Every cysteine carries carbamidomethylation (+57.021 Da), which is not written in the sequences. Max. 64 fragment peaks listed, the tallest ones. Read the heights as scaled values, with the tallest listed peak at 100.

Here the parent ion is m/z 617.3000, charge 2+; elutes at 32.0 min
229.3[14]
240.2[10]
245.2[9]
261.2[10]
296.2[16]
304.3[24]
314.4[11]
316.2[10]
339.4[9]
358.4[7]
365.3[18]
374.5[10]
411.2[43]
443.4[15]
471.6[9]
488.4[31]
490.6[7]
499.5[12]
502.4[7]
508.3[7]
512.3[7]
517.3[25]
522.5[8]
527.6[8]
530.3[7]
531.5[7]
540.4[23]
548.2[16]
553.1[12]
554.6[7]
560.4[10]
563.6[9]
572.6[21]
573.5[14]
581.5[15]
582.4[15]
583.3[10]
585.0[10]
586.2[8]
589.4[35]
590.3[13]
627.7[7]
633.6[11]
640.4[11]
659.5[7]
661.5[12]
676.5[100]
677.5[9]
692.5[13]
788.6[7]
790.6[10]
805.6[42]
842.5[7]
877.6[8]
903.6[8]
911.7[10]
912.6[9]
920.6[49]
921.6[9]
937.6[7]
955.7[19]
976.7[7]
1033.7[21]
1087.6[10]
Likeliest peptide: EALDESTNLNK (99%)
Modifications: none; Formula: C50H84N14O22; Theoretical neutral mass: 1232.5885 Da; Precursor error: -2.4 ppm; Share of listed intensity explained: 55%; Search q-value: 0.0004; Measured neutral mass: 1232.585 Da; Order not shown by the fragments: none
Interpreted peaks: y2 (261.2), y3 (374.5), y4 (488.4), y5 (589.4), y6 (676.5), y7 (805.6), y8 (920.6), y9 (1033.7), y9 2+ (517.3), y10 2+ (553.1), b3 (314.4), b10 (1087.6), y6-NH3 (659.5), y7-NH3 (788.6), y8-NH3 (903.6), b3-H2O (296.2), b4-H2O (411.2), b5-H2O (540.4), b8-H2O (842.5), b9-H2O (955.7), a5 (530.3), y5 iso1 (590.3), y6 iso1 (677.5), y8 iso1 (921.6)

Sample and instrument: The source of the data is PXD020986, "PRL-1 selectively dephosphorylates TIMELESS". Sample origin: Drosophila melanogaster. Protease for the digest: trypsin. Fragmentation: CID; instrument: LTQ Orbitrap Elite. Fragment m/z values are accurate only to about 0.5.